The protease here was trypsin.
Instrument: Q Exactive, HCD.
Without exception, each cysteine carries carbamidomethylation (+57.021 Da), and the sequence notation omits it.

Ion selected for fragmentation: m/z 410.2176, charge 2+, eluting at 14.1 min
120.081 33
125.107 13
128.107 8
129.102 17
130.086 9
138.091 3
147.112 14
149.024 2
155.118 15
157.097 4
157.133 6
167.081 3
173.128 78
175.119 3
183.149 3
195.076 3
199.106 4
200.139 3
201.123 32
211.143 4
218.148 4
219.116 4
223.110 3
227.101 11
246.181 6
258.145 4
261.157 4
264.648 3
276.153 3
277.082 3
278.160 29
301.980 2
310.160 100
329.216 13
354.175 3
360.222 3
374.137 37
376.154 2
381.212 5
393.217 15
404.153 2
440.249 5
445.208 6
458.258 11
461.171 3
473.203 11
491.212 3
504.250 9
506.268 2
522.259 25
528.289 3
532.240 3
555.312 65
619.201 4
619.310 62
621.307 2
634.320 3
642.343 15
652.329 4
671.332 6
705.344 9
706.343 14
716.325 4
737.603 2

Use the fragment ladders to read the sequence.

Converting the precursor at m/z 410.2176 (2+) to neutral mass gives 818.421 Da.

From the C-terminus, the y series, with water plus one proton (19.018) as its origin:
y1 147.112: +128.094 = K
y2 246.181: +99.069 = V
y3 393.217: +147.036 = M(+15.99)
y4 522.259: +129.042 = E
y5 619.310: +97.051 = P
y6 706.343: +87.033 = S
The gap from the last y ion to the whole peptide (MH+) is 113.08, which corresponds to L/I

Sequence matched: LSPEM[Oxidation]VK (theoretical mass 818.421 Da). Telling L from I takes more than these masses.

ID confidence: secure
Explained peaks:
- 147.112: y1
- 246.181: y2
- 393.217: y3
- 522.259: y4
- 619.310: y5
- 310.160: y5++
- 706.343: y6
- 201.123: b2
- 129.102: y1-H2O
- 130.086: y1-NH3
- 329.216: y3-CH4SO
- 458.258: y4-CH4SO
- 504.250: y4-H2O
- 555.312: y5-CH4SO
- 278.160: y5-CH4SO++
- 642.343: y6-CH4SO
- 173.128: a2
- 199.106: PE-CO internal
- 227.101: PE internal
- 277.082: EM[Oxidation] internal
- 374.137: PEM[Oxidation] internal
- 376.154: EM[Oxidation]V internal
- 461.171: SPEM[Oxidation] internal
- 473.203: PEM[Oxidation]V internal